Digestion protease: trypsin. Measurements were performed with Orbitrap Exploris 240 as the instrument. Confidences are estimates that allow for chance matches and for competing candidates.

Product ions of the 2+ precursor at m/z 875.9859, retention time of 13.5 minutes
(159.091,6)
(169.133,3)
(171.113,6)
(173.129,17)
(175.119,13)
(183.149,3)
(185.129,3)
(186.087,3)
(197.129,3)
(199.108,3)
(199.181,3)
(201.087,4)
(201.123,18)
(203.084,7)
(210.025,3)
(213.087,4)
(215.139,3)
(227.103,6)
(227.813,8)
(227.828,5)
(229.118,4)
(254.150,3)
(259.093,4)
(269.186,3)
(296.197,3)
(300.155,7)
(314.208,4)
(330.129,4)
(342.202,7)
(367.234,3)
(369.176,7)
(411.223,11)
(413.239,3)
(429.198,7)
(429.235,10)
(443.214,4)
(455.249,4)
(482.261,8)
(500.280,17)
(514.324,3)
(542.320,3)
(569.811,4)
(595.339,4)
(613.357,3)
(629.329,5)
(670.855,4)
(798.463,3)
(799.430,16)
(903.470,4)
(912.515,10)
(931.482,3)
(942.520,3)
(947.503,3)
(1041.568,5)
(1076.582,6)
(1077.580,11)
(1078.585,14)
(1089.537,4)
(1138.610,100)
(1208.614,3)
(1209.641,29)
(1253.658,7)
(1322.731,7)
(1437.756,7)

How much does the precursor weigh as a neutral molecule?
Taking the proton mass 1.00728 off the m/z and then multiplying by 2 gives 1749.957 Da.

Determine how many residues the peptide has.
The peptide has 16 residues.

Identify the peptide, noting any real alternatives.
1. SLLDLAPELGLEPVER (confidence 99%)

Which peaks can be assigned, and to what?
169.133 is internal PV-CO, 171.113 is internal LG, 173.129 is a2, 175.119 is y1, 185.129 is internal LA, 197.129 is internal PV, 199.108 is internal PE-CO, 201.123 is b2, 227.103 is internal PE, 229.118 is internal LD, 296.197 is b3-H2O, 300.155 is internal DLA, 314.208 is b3, 342.202 is internal LLD, 411.223 is b4-H2O, 413.239 is internal LDLA, 429.235 is b4, 500.280 is y4, 514.324 is a5, 542.320 is b5, 569.811 is y10^2, 595.339 is b6-H2O, 613.357 is b6, 629.329 is y5, 799.430 is y7, 912.515 is y8, 1041.568 is y9, 1138.610 is y10, 1209.641 is y11, 1322.731 is y12, 1437.756 is y13

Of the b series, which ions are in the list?
b2, b3, b4, b5 and b6.

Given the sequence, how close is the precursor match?
The mass error is +3.4 ppm, as the calculated m/z is 875.9829.